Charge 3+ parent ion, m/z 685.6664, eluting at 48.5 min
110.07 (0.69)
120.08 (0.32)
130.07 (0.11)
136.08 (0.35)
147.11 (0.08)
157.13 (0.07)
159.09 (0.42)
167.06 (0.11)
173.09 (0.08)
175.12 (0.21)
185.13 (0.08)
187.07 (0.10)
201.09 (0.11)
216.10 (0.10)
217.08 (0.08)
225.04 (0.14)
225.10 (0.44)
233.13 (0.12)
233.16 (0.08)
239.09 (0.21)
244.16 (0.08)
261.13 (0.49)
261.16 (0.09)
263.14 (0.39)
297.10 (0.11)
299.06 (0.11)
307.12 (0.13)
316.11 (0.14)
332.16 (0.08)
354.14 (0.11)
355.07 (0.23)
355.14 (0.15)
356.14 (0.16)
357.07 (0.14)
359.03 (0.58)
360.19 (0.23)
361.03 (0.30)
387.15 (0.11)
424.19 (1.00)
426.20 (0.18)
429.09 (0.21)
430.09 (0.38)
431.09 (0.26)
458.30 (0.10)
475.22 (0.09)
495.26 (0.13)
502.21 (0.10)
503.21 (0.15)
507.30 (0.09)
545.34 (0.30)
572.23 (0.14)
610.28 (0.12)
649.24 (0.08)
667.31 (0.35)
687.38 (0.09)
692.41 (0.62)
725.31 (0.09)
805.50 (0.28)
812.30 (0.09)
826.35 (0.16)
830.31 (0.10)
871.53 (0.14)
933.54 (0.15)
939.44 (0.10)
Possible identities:
  AESM[Oxidation]SQQESQQLFSAIVR (confidence 90%)
Calculated monoisotopic mass: 2053.9739 Da
Precursor error: +1.7 ppm
Share of listed intensity explained: 17%
Cleavages seen: 7 of 17
Precursor neutral mass: 2053.977 Da
Residues whose order the peaks leave open: A1-E2, S3-Q10, A15-V17
Assignments: 175.12 (y1+ +R), 458.30 (y4+ +AIV), 545.34 (y5+ +S), 692.41 (y6+ +F), 805.50 (y7+ +L), 933.54 (y8+ +Q), 201.09 (b2+ +AE), 173.09 (a2+), 120.08 (imm F)

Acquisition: Peptides were produced with trypsin as the protease. The peptide ions were fragmented by HCD; the mass spectrometer was Q Exactive.